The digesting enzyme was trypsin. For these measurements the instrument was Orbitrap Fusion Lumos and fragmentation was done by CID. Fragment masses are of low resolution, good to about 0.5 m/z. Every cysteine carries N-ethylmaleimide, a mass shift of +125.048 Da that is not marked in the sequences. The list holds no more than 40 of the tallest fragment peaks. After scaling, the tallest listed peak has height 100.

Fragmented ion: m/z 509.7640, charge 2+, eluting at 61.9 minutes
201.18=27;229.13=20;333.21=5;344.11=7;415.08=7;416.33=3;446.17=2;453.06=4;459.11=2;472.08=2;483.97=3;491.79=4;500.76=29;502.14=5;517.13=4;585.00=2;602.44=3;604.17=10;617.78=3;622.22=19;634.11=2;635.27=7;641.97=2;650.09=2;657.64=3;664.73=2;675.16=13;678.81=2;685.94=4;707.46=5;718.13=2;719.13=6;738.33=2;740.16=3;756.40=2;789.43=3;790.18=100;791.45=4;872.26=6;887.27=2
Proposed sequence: DIDASALWK (99%)
Calculated monoisotopic mass: 1017.5131 Da
Precursor error: +0.3 ppm
Share of listed intensity explained: 71%
Backbone bonds with an ion: 7 of 8
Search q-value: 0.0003
Observed mass: 1017.513 Da
Order not fixed by the main ion series: D1-I2
Labelled peaks:
201.18=27 (a(2));229.13=20 (b(2));333.21=5 (y(2));344.11=7 (b(3));415.08=7 (b(4));416.33=3 (unassigned);446.17=2 (y(3));453.06=4 (unassigned);459.11=2 (unassigned);472.08=2 (unassigned);483.97=3 (b(5)-H2O);491.79=4 (unassigned);500.76=29 (precursor-H2O²⁺);502.14=5 (b(5));517.13=4 (y(4));585.00=2 (unassigned);602.44=3 (unassigned);604.17=10 (y(5));617.78=3 (unassigned);622.22=19 (unassigned);634.11=2 (unassigned);635.27=7 (unassigned);641.97=2 (unassigned);650.09=2 (unassigned);657.64=3 (unassigned);664.73=2 (unassigned);675.16=13 (y(6));678.81=2 (unassigned);685.94=4 (unassigned);707.46=5 (unassigned);718.13=2 (unassigned);719.13=6 (unassigned);738.33=2 (unassigned);740.16=3 (unassigned);756.40=2 (unassigned);789.43=3 (unassigned);790.18=100 (y(7));791.45=4 (unassigned);872.26=6 (b(8));887.27=2 (unassigned)